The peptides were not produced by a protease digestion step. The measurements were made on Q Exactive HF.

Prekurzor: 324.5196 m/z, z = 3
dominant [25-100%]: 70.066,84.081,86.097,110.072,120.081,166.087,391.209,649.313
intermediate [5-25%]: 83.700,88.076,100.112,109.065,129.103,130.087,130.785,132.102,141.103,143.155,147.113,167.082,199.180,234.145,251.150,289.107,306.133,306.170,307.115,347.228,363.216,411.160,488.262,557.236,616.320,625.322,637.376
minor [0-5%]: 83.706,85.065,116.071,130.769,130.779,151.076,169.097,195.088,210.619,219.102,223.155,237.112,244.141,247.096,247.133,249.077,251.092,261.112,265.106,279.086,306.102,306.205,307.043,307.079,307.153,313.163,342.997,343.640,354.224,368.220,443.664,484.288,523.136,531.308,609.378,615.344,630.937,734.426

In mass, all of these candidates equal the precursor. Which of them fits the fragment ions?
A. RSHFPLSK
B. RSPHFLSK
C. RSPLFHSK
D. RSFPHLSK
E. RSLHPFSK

D, that is, RSFPHLSK.

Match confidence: 99%
Labelled peaks: y1 147.113, y2 234.145, y3 347.228, y4 484.288, b2 244.141, b3 391.209, b4 488.262, b5 625.322, b5^2 313.163, y1-H2O 129.103, y1-NH3 130.087, a3 363.216, internal-HL-CO 223.155, internal-HL 251.150, immonium P 70.066, immonium K-NH3 84.081, immonium L/I 86.097, immonium H 110.072, immonium F 120.081